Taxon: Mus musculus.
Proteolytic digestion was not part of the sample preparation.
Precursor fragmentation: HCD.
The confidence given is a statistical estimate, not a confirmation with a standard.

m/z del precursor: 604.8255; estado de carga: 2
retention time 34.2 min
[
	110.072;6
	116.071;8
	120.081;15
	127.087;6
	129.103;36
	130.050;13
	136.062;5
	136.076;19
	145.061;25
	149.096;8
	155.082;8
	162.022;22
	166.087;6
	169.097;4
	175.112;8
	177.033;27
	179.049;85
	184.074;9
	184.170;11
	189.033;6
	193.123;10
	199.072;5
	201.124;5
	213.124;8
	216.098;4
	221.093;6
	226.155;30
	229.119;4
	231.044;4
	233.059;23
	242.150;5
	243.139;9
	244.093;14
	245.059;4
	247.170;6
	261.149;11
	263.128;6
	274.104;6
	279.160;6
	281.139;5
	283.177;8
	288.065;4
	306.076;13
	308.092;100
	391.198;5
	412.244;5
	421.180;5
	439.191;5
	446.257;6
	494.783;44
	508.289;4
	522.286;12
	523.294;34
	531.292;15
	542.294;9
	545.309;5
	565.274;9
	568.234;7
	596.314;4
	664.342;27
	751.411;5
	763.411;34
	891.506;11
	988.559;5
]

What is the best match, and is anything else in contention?
YGPKVVRNEF
Match confidence: high

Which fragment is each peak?
120.08	imm. F
136.08	imm. Y
166.09	y1
221.09	b2
283.18	int. GPK
446.26	y7++
494.78	y8++
522.29	b9++
523.29	y9++
545.31	b5
565.27	y4
596.31	p-NH3++
664.34	y5
763.41	y6
891.51	y7
988.56	y8

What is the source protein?
Fatty acid-binding protein, liver (Fabp1, P12710), residues 54 to 63.